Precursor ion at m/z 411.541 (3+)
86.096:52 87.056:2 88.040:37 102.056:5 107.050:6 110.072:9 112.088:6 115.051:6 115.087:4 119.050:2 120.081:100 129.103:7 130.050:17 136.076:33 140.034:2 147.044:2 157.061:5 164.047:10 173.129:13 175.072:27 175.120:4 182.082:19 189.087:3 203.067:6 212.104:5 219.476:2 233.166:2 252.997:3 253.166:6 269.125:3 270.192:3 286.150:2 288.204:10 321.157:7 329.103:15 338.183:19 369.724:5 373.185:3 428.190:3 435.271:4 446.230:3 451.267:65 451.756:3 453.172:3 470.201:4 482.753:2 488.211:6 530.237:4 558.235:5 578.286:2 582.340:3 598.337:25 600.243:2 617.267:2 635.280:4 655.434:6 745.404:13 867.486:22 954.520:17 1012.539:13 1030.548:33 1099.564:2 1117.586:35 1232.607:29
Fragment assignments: 182.082 y(1), 338.183 y(2), 451.267 y(3), 598.337 y(4), 745.404 y(5), 1030.548 y(7), 1117.586 y(8), 203.067 b(2), 488.211 b(4), 635.280 b(5), 321.157 y(2)-NH3, 1012.539 y(7)-H2O, 1099.564 y(8)-H2O, 470.201 b(4)-H2O, 617.267 b(5)-H2O, 88.040 a(1), 175.072 a(2), 1232.607 parent, 270.192 IR internal, 286.150 ER internal, 373.185 SER internal, 86.096 imm(L/I), 102.056 imm(E), 112.088 imm(R-NH3), 120.081 imm(F), 136.076 imm(Y)
Sequence: DSERFFIRY
Match confidence: 99%
PTMs: none
Formula: C57H81N15O16
Monoisotopic mass: 1231.5986 Da
Share of listed intensity explained: 71%
Bond coverage: 7 of 8
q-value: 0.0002
Species: Homo sapiens

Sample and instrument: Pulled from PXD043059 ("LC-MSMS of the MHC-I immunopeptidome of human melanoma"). The sample derives from Homo sapiens. No digest: the peptides were measured without adding a protease. What were the spectra measured on? orbitrap.